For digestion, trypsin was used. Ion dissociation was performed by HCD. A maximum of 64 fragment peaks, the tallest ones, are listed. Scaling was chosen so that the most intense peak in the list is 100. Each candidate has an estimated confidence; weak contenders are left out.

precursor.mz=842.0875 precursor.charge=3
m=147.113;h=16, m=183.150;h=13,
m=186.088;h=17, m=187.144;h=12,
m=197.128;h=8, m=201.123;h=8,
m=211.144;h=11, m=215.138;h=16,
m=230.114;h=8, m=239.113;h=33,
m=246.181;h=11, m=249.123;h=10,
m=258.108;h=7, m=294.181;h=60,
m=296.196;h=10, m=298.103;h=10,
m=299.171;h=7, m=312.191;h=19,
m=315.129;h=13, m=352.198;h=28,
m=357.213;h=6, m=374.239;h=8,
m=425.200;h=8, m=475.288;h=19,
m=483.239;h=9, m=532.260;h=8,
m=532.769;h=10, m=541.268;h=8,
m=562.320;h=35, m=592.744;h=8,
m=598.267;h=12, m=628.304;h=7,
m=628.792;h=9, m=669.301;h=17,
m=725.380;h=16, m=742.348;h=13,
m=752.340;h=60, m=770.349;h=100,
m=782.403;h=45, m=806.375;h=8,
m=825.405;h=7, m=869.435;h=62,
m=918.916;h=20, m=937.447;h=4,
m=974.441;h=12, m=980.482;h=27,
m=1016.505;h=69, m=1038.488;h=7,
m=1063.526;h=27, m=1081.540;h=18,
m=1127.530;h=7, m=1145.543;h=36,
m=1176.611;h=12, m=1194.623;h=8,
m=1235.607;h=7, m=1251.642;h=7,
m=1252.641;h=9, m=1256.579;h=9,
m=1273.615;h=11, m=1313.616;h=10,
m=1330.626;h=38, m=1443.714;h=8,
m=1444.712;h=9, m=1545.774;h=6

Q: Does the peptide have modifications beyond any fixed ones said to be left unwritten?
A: The answer is no.

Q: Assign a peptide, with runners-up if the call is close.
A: THLMDATPLTLGQEFSGYSTQVK
Match confidence: 99%
Other contenders: none

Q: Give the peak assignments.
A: 770.35 b7; 1016.51 y9; 869.44 y8; 752.34 b7-H2O; 294.18 int TPL-H2O; 782.40 y7; 1330.63 y12; 1145.54 y10; 562.32 y5; 239.11 b2; 352.20 b3; 1063.53 b10-H2O; 980.48 b9; 475.29 y4; 312.19 int TPL; 1081.54 b10; 669.30 b6; 186.09 int GQ; 215.14 int LT; 725.38 y6; 147.11 y1; 315.13 int GQE; 183.15 int PL-CO; 598.27 b5; 187.14 int LT-CO; 1176.61 b11-H2O; 1273.62 y11; 211.14 int PL; 246.18 y2; 1313.62 y12-NH3; 1444.71 y13 13C; 483.24 b4; 1252.64 b12 13C; 628.79 y11-NH3++; 1256.58 y11-NH3; 541.27 b10++; 532.26 b10-H2O++; 425.20 b8-H2O++; 1443.71 y13; 1194.62 b11; 230.11 int TQ; 197.13 int LT-H2O; 374.24 y3; 1251.64 b12; 628.30 y11-H2O++; 299.17 int LGQ; 1127.53 y10-H2O; 258.11 int QE; 357.21 y3-NH3

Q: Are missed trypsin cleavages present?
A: None present.

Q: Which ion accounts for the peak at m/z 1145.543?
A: m/z 1145.543 is assigned as y10, that is, the last 10 residues (EFSGYSTQVK), charge 1+.

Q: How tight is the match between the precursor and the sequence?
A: Error +3.6 ppm vs. calculated m/z 842.0845.